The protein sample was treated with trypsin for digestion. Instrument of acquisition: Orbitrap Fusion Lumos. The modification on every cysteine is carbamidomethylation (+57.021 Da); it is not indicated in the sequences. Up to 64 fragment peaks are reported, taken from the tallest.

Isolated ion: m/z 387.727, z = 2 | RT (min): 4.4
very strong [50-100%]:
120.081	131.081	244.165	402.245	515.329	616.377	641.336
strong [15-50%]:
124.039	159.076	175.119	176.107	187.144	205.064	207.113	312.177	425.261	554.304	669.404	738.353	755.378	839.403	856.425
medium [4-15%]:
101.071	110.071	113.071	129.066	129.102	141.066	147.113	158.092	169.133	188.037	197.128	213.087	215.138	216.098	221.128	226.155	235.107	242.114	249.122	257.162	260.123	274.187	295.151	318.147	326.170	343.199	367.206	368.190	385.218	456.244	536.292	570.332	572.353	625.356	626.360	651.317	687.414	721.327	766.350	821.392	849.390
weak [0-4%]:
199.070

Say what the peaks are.
y1 175.119, y2 274.187, y3 402.245, y4 515.329, y5 616.377, y6 687.414, b2 159.076, b3 260.123, y1-NH3 158.092, y2-NH3 257.162, y3-NH3 385.218, y6-H2O 669.404, b2-H2O 141.066, b3-H2O 242.114, a2 131.081, internal TLQ 343.199, imm(Q) 101.071

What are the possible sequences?
SATLQVR (very high)

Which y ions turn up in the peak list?
y1, y2, y3, y4, y5 and y6.

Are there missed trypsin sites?
Zero missed sites.

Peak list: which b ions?
b2 and b3.

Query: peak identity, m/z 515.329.
The peak at m/z 515.329 is the ion y4, which here means the last 4 residues (LQVR), charge 1+.